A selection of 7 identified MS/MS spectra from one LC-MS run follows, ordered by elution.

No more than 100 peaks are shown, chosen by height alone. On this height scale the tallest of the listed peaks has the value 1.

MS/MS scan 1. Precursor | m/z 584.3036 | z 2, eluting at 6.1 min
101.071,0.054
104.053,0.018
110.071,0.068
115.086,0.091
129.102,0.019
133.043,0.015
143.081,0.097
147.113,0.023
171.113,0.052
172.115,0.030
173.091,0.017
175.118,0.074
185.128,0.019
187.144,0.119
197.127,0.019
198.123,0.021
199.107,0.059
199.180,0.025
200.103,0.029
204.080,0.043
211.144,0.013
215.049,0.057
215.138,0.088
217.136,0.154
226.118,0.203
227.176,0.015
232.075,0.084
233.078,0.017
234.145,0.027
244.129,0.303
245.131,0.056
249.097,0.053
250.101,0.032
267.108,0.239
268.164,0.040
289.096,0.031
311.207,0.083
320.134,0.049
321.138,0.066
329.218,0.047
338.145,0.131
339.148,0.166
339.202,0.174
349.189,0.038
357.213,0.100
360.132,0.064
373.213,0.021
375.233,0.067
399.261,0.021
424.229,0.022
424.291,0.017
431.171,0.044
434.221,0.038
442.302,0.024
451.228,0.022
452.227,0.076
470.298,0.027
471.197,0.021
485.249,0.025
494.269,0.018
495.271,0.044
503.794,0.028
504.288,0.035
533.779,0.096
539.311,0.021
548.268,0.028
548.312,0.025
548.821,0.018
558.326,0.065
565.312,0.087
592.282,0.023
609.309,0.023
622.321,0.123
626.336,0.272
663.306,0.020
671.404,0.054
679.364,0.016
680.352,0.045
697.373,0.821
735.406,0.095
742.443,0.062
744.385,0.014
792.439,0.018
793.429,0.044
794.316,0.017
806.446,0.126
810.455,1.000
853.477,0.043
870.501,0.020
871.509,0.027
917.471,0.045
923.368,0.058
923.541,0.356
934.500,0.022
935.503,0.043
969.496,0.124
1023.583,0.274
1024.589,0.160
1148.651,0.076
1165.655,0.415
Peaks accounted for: 101.071 imm Q, 171.113 a2, 175.118 y1, 199.107 b2, 268.164 a3, 373.213 y3, 485.249 y8^2, 533.779 y9^2, 744.385 y6, 969.496 y8
Peptide: TPPQEELPTR
Chance of being right: 90%
Close rivals: none
Modified residues: none; Molecular formula: C50H82N14O18; Error: -0.4 ppm; Bond coverage: 5 of 9; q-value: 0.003; Measured neutral mass: 1166.593 Da

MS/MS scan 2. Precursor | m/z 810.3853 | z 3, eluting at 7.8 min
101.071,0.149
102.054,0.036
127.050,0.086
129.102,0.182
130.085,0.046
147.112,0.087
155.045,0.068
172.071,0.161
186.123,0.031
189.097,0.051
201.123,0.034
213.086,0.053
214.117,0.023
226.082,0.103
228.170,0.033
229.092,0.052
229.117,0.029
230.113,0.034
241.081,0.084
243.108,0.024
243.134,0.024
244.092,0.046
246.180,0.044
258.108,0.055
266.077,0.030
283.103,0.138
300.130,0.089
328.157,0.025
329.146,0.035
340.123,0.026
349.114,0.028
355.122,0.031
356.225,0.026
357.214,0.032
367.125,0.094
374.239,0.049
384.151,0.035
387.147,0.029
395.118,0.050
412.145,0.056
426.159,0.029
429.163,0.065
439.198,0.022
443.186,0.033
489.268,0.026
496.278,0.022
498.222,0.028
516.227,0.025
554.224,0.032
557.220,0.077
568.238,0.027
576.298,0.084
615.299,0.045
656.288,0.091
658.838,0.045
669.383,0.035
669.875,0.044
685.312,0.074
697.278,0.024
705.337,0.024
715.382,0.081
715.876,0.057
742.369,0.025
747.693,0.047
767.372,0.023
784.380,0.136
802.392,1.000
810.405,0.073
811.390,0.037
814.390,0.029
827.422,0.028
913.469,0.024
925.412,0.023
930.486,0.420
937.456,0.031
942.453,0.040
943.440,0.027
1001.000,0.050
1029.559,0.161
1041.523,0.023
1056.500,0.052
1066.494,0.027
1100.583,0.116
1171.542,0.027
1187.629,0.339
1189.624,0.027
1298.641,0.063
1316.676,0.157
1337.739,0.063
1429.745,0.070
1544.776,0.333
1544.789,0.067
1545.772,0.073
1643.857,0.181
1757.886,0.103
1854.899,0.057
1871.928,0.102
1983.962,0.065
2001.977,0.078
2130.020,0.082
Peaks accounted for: 101.071 imm Q, 102.054 imm E, 129.102 y1-18, 130.085 y1-17, 147.112 y1, 155.045 b2-17, 172.071 b2, 186.123 internal NV-28, 201.123 internal DL-28, 214.117 internal NV, 226.082 internal EN-18, 228.170 y2-18, 229.092 internal NN, 229.117 internal DL, 230.113 internal QE-28, 243.108 internal NQ, 243.134 internal LE, 244.092 internal EN, 246.180 y2, 258.108 internal QE, 283.103 b3-17, 300.130 b3, 329.146 internal NVD, 357.214 y3-17, 374.239 y3, 412.145 b4-17, 429.163 internal PESD, 443.186 internal NNVD, 489.268 y4, 557.220 internal PESDQ, 576.298 y5, 656.288 internal PESDQV, 658.838 y12^2, 705.337 y6, 715.382 y13^2, 784.380 y7-18, 802.392 y7, 814.390 b15^2, 913.469 y8-17, 930.486 y8, 1001.000 y18^2, 1029.559 y9, 1056.500 y19-18^2, 1100.583 y10, 1187.629 y11, 1298.641 y12-18, 1316.676 y12, 1429.745 y13, 1544.776 y14, 1545.772 y14 iso1, 1643.857 y15, 1757.886 y16, 1854.899 y17-17, 1871.928 y17, 1983.962 y18-17, 2130.020 y19
Peptide: GNQEENNVDLESAVKPESDQVK
Chance of being right: 99%
Close rivals: none
Modified residues: none; Molecular formula: C99H161N29O42; Error: -0.5 ppm; Bond coverage: 20 of 21; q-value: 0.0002; Measured neutral mass: 2428.134 Da

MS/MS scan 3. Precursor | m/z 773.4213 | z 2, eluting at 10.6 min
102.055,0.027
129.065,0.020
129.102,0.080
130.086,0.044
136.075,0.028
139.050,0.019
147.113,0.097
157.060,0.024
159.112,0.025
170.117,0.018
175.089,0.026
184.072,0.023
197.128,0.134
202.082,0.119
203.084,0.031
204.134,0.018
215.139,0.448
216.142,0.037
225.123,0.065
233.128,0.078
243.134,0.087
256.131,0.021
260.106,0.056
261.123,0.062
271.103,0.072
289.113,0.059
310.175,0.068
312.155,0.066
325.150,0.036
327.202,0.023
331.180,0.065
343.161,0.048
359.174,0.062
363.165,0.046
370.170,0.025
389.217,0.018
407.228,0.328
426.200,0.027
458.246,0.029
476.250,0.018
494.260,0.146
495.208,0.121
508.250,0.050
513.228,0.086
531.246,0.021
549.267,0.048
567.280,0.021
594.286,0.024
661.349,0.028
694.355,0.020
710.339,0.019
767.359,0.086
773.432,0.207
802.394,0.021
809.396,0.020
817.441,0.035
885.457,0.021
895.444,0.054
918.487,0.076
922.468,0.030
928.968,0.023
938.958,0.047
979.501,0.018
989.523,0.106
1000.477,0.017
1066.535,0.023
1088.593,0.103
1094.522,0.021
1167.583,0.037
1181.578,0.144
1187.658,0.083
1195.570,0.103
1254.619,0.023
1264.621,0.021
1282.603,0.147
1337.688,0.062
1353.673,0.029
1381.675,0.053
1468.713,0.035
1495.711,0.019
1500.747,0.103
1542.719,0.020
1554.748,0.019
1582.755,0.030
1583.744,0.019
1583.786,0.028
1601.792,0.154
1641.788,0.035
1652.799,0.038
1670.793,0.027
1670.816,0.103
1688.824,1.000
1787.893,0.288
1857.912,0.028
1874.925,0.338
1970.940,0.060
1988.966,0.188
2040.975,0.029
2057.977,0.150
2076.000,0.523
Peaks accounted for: 102.055 imm E, 129.102 y1-18, 130.086 y1-17, 147.113 y1, 175.089 a2, 204.134 y2, 260.106 b3, 331.180 a4, 359.174 b4, 458.246 b5, 661.349 y6, 817.441 y8, 918.487 y9, 989.523 y10, 1088.593 y11, 1187.658 y12
Peptide: AMGVVVATGVNTEIGK
Chance of being right: 90%
Close rivals: none
Modified residues: none; Molecular formula: C66H116N18O22S; Error: +3.1 ppm; Bond coverage: 9 of 15; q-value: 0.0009; Measured neutral mass: 1544.828 Da

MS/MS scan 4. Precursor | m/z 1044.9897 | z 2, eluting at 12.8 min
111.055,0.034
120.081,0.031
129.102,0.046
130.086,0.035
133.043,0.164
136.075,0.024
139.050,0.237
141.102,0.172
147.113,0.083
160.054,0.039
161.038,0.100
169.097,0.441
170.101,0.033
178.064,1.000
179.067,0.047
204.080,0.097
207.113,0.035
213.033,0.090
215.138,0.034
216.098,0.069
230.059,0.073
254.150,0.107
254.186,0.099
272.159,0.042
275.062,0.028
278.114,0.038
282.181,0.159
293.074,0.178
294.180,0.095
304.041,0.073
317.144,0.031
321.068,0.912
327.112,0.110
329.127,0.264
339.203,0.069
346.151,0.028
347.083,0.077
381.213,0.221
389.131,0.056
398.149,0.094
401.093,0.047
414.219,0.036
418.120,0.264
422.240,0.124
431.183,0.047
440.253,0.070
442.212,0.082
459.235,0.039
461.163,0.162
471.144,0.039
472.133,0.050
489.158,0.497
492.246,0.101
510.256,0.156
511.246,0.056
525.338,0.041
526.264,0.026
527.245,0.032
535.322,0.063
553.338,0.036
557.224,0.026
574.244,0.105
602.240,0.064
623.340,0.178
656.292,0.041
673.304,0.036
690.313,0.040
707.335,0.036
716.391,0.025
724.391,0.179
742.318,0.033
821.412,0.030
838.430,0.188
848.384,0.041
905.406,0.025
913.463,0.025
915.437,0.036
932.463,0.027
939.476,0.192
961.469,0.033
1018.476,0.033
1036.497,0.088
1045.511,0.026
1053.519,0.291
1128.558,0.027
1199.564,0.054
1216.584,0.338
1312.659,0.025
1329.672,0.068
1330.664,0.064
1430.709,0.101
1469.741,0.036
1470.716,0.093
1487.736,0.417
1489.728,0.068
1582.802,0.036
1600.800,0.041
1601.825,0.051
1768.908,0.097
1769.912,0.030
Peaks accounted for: 120.081 imm F, 129.102 y1-18, 130.086 y1-17, 133.043 a1, 136.075 imm Y, 141.102 internal PA-28, 147.113 y1, 169.097 internal PA, 170.101 internal PA iso1, 215.138 internal TL, 216.098 internal NT, 254.150 internal IGT-18, 272.159 internal IGT, 278.114 internal YN, 282.181 internal PAI, 293.074 a2, 294.180 y2, 317.144 internal TNT, 321.068 b2, 329.127 internal C(cam)PA, 339.203 internal PAIG, 381.213 y3, 418.120 b3, 440.253 internal PAIGT, 442.212 internal C(cam)PAI, 461.163 a4, 471.144 b4-18, 489.158 b4, 492.246 y4-18, 510.256 y4, 553.338 internal PAIGTL, 574.244 a5, 602.240 b5, 623.340 y5, 724.391 y6, 838.430 y7, 939.476 y8, 1036.497 y9-17, 1053.519 y9, 1199.564 y10-17, 1216.584 y10, 1329.672 y11, 1330.664 y11 iso1, 1430.709 y12, 1470.716 y13-17, 1487.736 y13, 1582.802 y14-18, 1768.908 y16, 1769.912 y16 iso1
Peptide: C(cam)C(cam)PAIGTLYNTNTLESFK
Chance of being right: 99%
Close rivals: none
Modified residues: carbamidomethylation on C1 and carbamidomethylation on C2; Molecular formula: C90H141N23O30S2; Error: -0.4 ppm; Bond coverage: 16 of 17; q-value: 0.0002; Measured neutral mass: 2087.965 Da

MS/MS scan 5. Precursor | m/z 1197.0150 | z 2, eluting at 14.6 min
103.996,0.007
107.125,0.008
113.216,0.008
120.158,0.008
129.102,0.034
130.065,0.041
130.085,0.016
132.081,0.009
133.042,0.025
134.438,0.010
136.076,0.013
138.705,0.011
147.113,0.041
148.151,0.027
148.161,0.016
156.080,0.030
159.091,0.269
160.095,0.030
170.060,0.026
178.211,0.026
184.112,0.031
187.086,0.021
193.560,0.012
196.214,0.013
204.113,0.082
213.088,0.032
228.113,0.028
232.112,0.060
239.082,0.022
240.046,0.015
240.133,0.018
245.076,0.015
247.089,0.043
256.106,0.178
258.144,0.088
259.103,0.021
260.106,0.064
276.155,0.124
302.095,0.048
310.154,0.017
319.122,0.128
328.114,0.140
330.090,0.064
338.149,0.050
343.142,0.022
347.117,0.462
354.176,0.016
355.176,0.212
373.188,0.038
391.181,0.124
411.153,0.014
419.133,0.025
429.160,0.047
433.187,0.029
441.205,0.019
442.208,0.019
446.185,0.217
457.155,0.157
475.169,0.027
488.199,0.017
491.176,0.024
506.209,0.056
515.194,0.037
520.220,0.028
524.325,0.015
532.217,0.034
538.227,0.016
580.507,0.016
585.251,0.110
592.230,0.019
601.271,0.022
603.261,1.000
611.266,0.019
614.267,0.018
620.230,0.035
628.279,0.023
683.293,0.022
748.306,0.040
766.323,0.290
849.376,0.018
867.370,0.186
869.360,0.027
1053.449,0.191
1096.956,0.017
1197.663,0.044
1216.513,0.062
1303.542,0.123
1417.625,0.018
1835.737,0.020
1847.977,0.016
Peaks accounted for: 129.102 y1-18, 130.085 y1-17, 133.042 imm C(cam), 136.076 imm Y, 147.113 y1, 159.091 imm W, 160.095 imm W iso1, 213.088 internal PD, 232.112 internal C(cam)V-28, 245.076 internal DE, 258.144 y2-18, 259.103 internal SGN, 260.106 internal C(cam)V, 276.155 y2, 319.122 a2, 328.114 internal PDD, 347.117 b2, 373.188 internal C(cam)VL, 391.181 y3, 419.133 internal SGNC(cam), 446.185 b3, 457.155 internal PDDE, 488.199 y4-18, 491.176 internal YPDD, 506.209 y4, 538.227 internal SYWT, 585.251 y5-18, 603.261 y5, 748.306 y6-18, 766.323 y6, 867.370 y7, 1053.449 y8, 1216.513 y9, 1303.542 y10
Peptide: WC(cam)VLSGNC(cam)ISYWTYPDDEK
Chance of being right: 99%
Close rivals: none
Modified residues: carbamidomethylation on C2 and carbamidomethylation on C8; Molecular formula: C107H149N25O34S2; Error: +0.6 ppm; Bond coverage: 12 of 18; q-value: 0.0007; Measured neutral mass: 2392.015 Da

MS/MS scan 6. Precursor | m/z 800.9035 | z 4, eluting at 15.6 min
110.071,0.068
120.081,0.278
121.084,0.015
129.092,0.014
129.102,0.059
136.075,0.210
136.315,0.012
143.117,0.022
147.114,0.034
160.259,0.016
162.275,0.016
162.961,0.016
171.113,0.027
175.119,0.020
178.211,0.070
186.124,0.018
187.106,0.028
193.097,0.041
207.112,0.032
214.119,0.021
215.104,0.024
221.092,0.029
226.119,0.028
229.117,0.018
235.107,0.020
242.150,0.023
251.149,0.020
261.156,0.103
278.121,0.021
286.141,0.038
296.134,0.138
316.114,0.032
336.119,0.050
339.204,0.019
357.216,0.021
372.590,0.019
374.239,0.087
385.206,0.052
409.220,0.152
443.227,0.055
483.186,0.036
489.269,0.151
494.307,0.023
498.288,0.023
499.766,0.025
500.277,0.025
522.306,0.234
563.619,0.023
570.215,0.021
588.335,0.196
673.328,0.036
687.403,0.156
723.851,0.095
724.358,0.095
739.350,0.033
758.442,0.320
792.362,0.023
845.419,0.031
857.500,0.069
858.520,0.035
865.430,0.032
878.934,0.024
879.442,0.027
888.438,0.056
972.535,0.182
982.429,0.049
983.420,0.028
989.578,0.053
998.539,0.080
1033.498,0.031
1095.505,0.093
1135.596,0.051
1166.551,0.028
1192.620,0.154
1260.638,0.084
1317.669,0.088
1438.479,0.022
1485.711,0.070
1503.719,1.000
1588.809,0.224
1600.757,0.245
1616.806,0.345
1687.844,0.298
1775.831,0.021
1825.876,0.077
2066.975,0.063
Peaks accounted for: 110.071 imm H, 120.081 imm F, 121.084 imm F iso1, 129.102 y1-18, 136.075 imm Y, 143.117 internal GL-28, 147.114 y1, 171.113 internal GL, 187.106 internal DV-28, 193.097 internal GY-28, 207.112 internal SF-28, 215.104 internal DV, 221.092 internal GY, 229.117 internal DL, 235.107 internal SF, 242.150 internal GLA, 251.149 internal HL, 261.156 y2, 278.121 b3-18, 286.141 internal DVA, 296.134 b3, 336.119 internal GYD, 357.216 y3-17, 374.239 y3, 385.206 internal DVAV, 409.220 b4, 443.227 b8^2, 483.186 internal FGYD, 489.269 y4, 494.307 a5, 522.306 b5, 588.335 y5, 687.403 y6, 723.851 b13^2, 724.358 b13^2 iso1, 758.442 y7, 857.500 y8, 878.934 b17-18^2, 879.442 b17-18^2 iso1, 972.535 y9, 998.539 b9, 1033.498 b20^2, 1135.596 y10, 1192.620 y11, 1260.638 b11, 1317.669 b12, 1485.711 b14-18, 1503.719 b14, 1588.809 a15, 1616.806 b15, 1687.844 b16
Peptide: SAHLLPEHIFDGEGLASSFGYDVAVVDLNK
Chance of being right: 99%
Close rivals: none
Modified residues: none; Molecular formula: C145H218N36O46; Error: +0.7 ppm; Bond coverage: 22 of 29; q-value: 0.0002; Measured neutral mass: 3199.585 Da

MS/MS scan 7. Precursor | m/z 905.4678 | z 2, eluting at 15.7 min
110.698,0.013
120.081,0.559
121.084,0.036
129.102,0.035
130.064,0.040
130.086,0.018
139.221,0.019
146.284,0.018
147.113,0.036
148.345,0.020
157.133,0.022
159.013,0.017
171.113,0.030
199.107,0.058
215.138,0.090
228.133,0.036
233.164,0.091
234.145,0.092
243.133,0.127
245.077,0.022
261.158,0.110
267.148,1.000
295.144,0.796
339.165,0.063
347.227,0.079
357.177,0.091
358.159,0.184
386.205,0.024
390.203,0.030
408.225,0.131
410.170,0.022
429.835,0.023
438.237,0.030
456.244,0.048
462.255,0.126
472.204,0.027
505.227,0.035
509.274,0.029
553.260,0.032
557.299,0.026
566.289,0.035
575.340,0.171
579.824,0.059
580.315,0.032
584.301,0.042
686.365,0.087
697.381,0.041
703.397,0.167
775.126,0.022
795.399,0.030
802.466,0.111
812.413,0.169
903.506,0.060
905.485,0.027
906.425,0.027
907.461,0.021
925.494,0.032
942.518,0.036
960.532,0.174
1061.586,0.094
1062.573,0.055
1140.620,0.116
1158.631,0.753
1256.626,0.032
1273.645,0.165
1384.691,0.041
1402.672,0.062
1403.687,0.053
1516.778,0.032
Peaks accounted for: 120.081 imm F, 121.084 imm F iso1, 129.102 y1-18, 130.086 y1-17, 147.113 y1, 171.113 internal PT-28, 199.107 internal PT, 215.138 internal LE-28, 228.133 internal VQ, 233.164 internal FL-28, 234.145 y2, 243.133 internal LE, 245.077 internal ED, 261.158 internal FL, 267.148 a2, 295.144 b2, 347.227 y3, 357.177 internal QLD, 358.159 internal LED, 386.205 internal GTVQ, 390.203 internal FLE, 408.225 b3, 456.244 internal VQLD, 462.255 y4, 505.227 internal FLED, 575.340 y5, 579.824 y11^2, 584.301 internal PTGTVQ, 686.365 y6-17, 703.397 y6, 802.466 y7, 903.506 y8, 942.518 y9-18, 960.532 y9, 1061.586 y10, 1140.620 y11-18, 1158.631 y11, 1256.626 y12-17, 1273.645 y12, 1384.691 y13-18
Peptide: FFLEDPTGTVQLDLSK
Chance of being right: 99%
Close rivals: none
Modified residues: none; Molecular formula: C83H128N18O27; Error: +0.8 ppm; Bond coverage: 14 of 15; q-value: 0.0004; Measured neutral mass: 1808.921 Da

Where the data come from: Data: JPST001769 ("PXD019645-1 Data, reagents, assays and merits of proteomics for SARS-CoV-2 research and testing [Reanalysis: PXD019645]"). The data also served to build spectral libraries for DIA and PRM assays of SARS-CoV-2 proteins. Proteins were proteolysed with trypsin. Tandem mass spectra were obtained on Orbitrap Fusion Lumos.